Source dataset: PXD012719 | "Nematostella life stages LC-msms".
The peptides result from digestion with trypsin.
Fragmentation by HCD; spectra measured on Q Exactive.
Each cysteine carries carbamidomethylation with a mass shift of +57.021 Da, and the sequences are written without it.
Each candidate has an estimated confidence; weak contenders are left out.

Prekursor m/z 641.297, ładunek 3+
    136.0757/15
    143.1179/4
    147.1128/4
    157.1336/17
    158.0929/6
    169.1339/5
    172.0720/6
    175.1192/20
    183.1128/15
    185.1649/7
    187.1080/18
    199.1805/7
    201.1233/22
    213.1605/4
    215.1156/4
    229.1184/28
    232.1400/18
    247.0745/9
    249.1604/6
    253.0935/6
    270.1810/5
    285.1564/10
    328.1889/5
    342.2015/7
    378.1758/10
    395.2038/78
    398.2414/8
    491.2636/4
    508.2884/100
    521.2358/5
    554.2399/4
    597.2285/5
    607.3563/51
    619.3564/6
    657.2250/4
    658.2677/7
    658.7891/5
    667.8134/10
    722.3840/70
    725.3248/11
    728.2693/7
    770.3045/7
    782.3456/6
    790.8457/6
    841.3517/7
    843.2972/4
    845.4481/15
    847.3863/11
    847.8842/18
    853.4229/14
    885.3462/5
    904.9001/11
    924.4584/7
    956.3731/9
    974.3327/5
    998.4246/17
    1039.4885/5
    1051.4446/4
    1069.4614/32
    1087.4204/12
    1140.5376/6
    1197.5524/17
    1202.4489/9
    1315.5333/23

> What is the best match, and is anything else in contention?
LDLMDHGTDAMDVLYGR (almost certain)

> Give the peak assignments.
175.1192 [y1 +R]; 232.1400 [y2 +G]; 395.2038 [y3 +Y]; 508.2884 [y4 +L]; 607.3563 [y5 +V]; 722.3840 [y6 +D]; 853.4229 [y7 +M]; 924.4584 [y8 +A]; 1039.4885 [y9 +D]; 1140.5376 [y10 +T]; 1197.5524 [y11 +G]; 667.8134 [y12^2 +H]; 790.8457 [y14^2 +MD]; 847.3863 [y15^2 +L]; 904.9001 [y16^2 +D]; 229.1184 [b2 +LD]; 342.2015 [b3 +L]; 725.3248 [b6 +MDH]; 782.3456 [b7 +G]; 998.4246 [b9 +TD]; 1069.4614 [b10 +A]; 1315.5333 [b12 +MD]; 658.2677 [b12^2]; 158.0929 [y1-NH3]; 215.1156 [y2-NH3]; 378.1758 [y3-NH3]; 491.2636 [y4-NH3]; 1051.4446 [b10-H2O]; 201.1233 [a2]; 185.1649 [internal VL-CO]; 213.1605 [internal VL]; 247.0745 [internal MD]; 253.0935 [internal DH]; 328.1889 [internal DVL]; 136.0757 [imm(Y)]; 847.8842 [y15^2 13C]

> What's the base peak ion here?
The ion observed at m/z 508.2884 is y4. It represents the last 4 residues (LYGR), charge 1+.

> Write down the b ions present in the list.
b2, b3, b6, b7, b9, b10 and b12.

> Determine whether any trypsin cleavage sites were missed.
No.

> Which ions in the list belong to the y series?
y1, y2, y3, y4, y5, y6, y7, y8, y9, y10, y11, y12, y14, y15 and y16.